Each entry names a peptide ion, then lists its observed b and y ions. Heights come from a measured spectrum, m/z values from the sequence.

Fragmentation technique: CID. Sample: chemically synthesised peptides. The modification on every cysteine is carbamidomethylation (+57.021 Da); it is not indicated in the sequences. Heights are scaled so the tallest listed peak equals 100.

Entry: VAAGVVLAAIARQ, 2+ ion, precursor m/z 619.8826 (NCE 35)
299.171 3 b4
303.178 19 y2
374.215 18 y3
398.240 9 b5
487.299 19 y4
497.308 13 b6
546.848 70 b12++
558.336 20 y5
570.348 1 y12++
610.392 14 b7
629.373 17 y6
681.429 16 b8
742.457 16 y7
752.466 18 b9
841.525 19 y8
865.551 18 b10
936.588 26 b11
997.615 2 y10
1068.652 2 y11
1092.689 100 b12

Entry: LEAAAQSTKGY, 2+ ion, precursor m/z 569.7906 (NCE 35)
182.081 21 y1
239.103 47 y2
243.134 52 b2
314.171 32 b3
342.172 2 y6++
367.198 27 y3
377.690 2 y7++
385.208 24 b4
413.209 2 y8++
448.727 15 y9++
450.743 5 b9++
456.245 25 b5
468.245 26 y4
479.254 38 b10++
513.249 6 y10++
555.277 57 y5
584.304 27 b6
671.336 10 b7
683.336 46 y6
754.373 66 y7
772.384 19 b8
825.410 37 y8
896.447 100 y9
900.479 78 b9
957.500 37 b10
1025.490 6 y10

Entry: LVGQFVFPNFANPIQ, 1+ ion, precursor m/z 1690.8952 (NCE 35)
545.308 5 b5
689.362 2 y6
791.445 9 b7
888.498 3 b8
900.457 100 y8
1002.541 8 b9
1047.526 43 y9
1146.594 7 y10
1149.609 6 b10
1220.646 14 b11
1293.663 4 y11
1334.689 32 b12
1431.742 1 b13
1478.743 9 y13
1544.826 10 b14

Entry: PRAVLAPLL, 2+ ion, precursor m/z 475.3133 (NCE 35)
245.186 4 y2
254.161 1 b2
342.239 77 y3
353.224 80 b7++
409.766 73 b8++
413.276 15 y4
424.267 4 b4
526.360 2 y5
537.351 17 b5
608.388 100 b6
705.441 2 b7
818.525 18 b8

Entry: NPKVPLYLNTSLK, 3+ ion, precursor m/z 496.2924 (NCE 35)
147.113 1 y1
212.103 2 b2
260.197 6 y2
268.663 14 b5++
281.663 3 y5++
325.205 21 b6++
338.205 26 y6++
340.198 2 b3
347.229 7 y3
406.737 94 b7++
419.737 54 y7++
439.266 18 b4
448.277 19 y4
463.279 59 b8++
476.279 5 y8++
520.300 14 b9++
524.805 4 y9++
536.319 9 b5
562.320 100 y5
570.824 9 b10++
574.340 2 y10++
614.340 4 b11++
638.387 4 y11++
649.403 65 b6
670.882 4 b12++
675.404 79 y6
686.914 14 y12++
812.466 40 b7
838.467 44 y7
925.551 1 b8

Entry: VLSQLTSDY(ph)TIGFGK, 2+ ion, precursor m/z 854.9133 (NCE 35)
300.192 2 b3
351.203 8 y3
408.224 33 y4
428.250 6 b4
521.308 15 y5
534.226 1 y9++
541.334 17 b5
584.750 1 y10++
622.356 10 y6
641.292 4 y11++
642.382 10 b6
705.321 7 y12++
729.414 3 b7
748.837 35 y13++
805.379 7 y14++
844.441 6 b8
865.386 13 y7
980.412 18 y8
1067.444 76 y9
1087.471 6 b9
1168.492 100 y10
1188.518 7 b10
1281.576 33 y11
1301.602 15 b11
1358.624 5 b12
1496.667 6 y13
1505.692 20 b13
1562.714 2 b14

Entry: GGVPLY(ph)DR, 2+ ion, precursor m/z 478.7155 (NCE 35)
214.119 3 b3
372.160 82 y5++
421.694 2 y6++
450.205 100 y7++
743.312 19 y5

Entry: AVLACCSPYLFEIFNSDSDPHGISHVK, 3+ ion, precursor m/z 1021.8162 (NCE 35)
355.234 3 b4
437.748 7 y8++
470.272 3 y4
515.265 4 b5
538.778 2 y10++
640.378 3 y6
675.295 4 b6
696.829 1 y13++
762.327 4 b7
770.363 3 y14++
826.905 2 y15++
874.489 19 y8
891.426 6 y16++
1076.548 3 y10
1103.034 3 y19++
1135.527 2 b10
1151.561 61 y20++
1191.575 1 y11
1195.077 69 y21++
1212.535 4 b21++
1275.092 91 y22++
1278.607 2 y12
1282.596 2 b11
1297.588 2 b23++
1355.107 100 y23++
1390.626 78 y24++
1392.650 5 y13
1411.638 1 b12
1447.168 17 y25++

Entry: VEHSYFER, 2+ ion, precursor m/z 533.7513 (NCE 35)
175.119 3 y1
229.118 3 b2
304.162 1 y2
366.177 9 b3
382.174 1 b6++
419.696 100 y6++
451.230 6 y3
453.209 4 b4
484.217 9 y7++
614.293 9 y4
616.273 2 b5
701.325 27 y5
763.341 1 b6
838.384 13 y6
892.384 3 b7

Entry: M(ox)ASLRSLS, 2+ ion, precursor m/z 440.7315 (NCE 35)
219.134 36 y2
288.179 5 y5++
306.166 8 y3
331.695 11 y6++
388.210 100 b7++
419.196 3 b4
462.267 13 y4
575.351 33 y5
662.383 66 y6
733.420 7 y7
775.413 15 b7

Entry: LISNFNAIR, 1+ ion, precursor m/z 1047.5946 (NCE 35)
314.207 1 b3
359.240 30 y3
428.250 20 b4
473.283 23 y4
575.319 46 b5
620.352 57 y5
689.362 20 b6
734.394 56 y6
760.399 100 b7
821.426 43 y7
873.483 54 b8
934.510 27 y8